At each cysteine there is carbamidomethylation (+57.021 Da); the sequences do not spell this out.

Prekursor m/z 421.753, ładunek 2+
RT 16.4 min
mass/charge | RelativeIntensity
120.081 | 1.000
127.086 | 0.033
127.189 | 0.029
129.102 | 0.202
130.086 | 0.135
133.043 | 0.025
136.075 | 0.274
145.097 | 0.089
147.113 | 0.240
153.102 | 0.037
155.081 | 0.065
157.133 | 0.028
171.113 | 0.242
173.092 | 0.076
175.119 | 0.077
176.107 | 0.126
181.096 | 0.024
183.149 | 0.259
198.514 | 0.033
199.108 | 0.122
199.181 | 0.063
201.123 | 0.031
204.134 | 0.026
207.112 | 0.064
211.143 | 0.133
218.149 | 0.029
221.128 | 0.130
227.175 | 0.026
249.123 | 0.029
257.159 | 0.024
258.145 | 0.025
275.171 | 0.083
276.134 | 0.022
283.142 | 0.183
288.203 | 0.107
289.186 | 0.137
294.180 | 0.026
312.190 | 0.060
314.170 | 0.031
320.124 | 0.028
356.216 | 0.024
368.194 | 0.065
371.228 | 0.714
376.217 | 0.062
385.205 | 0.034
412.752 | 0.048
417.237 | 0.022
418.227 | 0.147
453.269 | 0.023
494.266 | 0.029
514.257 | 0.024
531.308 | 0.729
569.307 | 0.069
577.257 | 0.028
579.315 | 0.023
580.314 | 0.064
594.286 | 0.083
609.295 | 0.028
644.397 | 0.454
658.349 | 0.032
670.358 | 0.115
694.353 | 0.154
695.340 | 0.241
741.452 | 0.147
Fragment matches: 147.113 -> y1 +K, 218.149 -> y2 +A, 289.186 -> y3 +A, 418.227 -> y4 +E, 531.308 -> y5 +L, 644.397 -> y6 +I, 741.452 -> y7 +P, 371.228 -> y7²⁺, 199.108 -> b2 +TP, 312.190 -> b3 +I, 129.102 -> y1-H2O, 130.086 -> y1-NH3, 201.123 -> y2-NH3, 257.159 -> y5-H2O²⁺, 181.096 -> b2-H2O, 294.180 -> b3-H2O, 171.113 -> a2, 412.752 -> prec-H2O²⁺, 183.149 -> int(PI-CO), 199.181 -> int(IL-CO), 211.143 -> int(PI), 227.175 -> int(IL), 314.170 -> int(LEA), 356.216 -> int(ILE), 385.205 -> int(LEAA), 453.269 -> int(PILE)
First choice: TPILEAAK, probability 99%
Modifications: none
Theoretical neutral mass: 841.4909 Da
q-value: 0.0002
From protein: Putative aminopeptidase W07G4.4 (lap-2, A0A2B4RFL7)
Position in protein: 61-68
Taxon: Stylophora pistillata
Order not shown by the fragments: none

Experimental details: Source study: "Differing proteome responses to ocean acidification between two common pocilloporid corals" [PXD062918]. The sample derives from Stylophora pistillata. The sample: material: whole body tissue; treatment: seawater pCO2 ~480 ppm (control); time: 62 days; medium: seawater at 28 C; method: Q Exactive HF, label-free. The peptides result from digestion with trypsin. How were the ions fragmented? By HCD.